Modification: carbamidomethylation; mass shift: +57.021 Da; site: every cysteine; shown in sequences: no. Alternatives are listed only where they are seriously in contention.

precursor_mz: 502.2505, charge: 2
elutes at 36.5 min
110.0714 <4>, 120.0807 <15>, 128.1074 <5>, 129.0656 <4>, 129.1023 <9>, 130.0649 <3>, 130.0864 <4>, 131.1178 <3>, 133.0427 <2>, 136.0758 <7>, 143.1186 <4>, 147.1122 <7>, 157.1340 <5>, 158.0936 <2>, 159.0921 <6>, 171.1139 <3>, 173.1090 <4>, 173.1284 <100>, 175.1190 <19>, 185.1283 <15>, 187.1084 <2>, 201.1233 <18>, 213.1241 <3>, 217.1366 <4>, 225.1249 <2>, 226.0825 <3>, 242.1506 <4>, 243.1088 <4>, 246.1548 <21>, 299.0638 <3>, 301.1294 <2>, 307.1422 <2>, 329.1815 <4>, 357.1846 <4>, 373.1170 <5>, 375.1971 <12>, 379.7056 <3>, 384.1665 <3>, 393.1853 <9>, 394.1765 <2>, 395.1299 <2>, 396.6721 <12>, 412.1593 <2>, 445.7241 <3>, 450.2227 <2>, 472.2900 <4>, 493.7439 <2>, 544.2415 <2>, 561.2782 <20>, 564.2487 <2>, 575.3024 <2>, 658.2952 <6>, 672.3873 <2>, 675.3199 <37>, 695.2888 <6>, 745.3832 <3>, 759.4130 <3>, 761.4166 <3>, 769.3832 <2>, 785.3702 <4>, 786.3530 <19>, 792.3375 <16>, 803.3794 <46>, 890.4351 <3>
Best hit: SLQNWEAR
Probability: 99%
PTMs: none; Chemical formula: C43H66N14O14; Error: -1.8 ppm; Backbone bonds with an ion: 6 of 7; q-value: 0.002; Protein match: Glutathione synthetase (GSS, P48637); Position in protein: 276-283; Termini: one end was not made by the enzyme; Order taken from the database: S1-L2
Fragment assignments:
  158.0936 y1-NH3
  159.0921 immonium W
  173.1284 a2
  175.1190 y1
  201.1233 b2
  242.1506 int. LQ
  243.1088 int. QN
  246.1548 y2
  301.1294 int. NW
  329.1815 b3
  357.1846 y3-H2O
  375.1971 y3
  393.1853 y6-H2O++
  450.2227 y7-NH3++
  561.2782 y4
  658.2952 y5-NH3
  675.3199 y5
  785.3702 y6-H2O
  786.3530 y6-NH3
  803.3794 y6

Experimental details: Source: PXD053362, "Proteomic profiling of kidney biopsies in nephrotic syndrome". Source species: Homo sapiens. Kidney biopsies from children and adults with idiopathic nephrotic syndrome, classified as minimal change disease or focal segmental glomerulosclerosis across three age groups, were laser-microdissected into glomeruli and tubulointerstitium and analysed by label-free proteomics. The aim was to find proteomic patterns related to histological pattern and age. Conditions of this sample: material: laser-microdissected kidney biopsy tissue (FFPE); clinical group: idiopathic nephrotic syndrome. The protein sample was treated with trypsin for digestion. MS2 spectra: HCD, acquired on Orbitrap Exploris 480.